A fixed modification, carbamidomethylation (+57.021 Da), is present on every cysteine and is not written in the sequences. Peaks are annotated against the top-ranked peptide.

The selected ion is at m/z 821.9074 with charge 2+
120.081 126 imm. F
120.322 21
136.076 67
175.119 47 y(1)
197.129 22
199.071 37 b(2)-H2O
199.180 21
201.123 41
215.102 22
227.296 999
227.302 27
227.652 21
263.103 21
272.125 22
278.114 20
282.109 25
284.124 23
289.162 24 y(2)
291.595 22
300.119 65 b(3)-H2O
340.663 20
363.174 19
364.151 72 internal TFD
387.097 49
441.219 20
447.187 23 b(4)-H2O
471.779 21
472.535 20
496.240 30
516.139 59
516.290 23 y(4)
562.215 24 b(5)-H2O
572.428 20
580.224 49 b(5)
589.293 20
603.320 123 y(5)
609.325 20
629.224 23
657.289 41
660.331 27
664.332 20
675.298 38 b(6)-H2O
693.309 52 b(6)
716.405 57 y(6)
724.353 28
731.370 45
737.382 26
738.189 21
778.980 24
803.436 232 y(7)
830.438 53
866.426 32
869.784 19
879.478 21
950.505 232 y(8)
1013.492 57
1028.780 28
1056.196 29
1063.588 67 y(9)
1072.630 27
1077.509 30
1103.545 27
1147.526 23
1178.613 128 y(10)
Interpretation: DTTFDLFSISNINR (0.99)
PTMs: none; Formula: C72H111N19O25; Calculated mass: 1641.7999 Da; Precursor error: +0.2 ppm; Cleavages seen: 9 of 13; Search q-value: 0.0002; From protein: Thrombospondin-2 (THBS2, P35442); Residues: 24-37

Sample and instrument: The biological source of the sample is Homo sapiens. Protease: trypsin. Acquisition details: instrument Orbitrap Exploris 480, fragmentation HCD.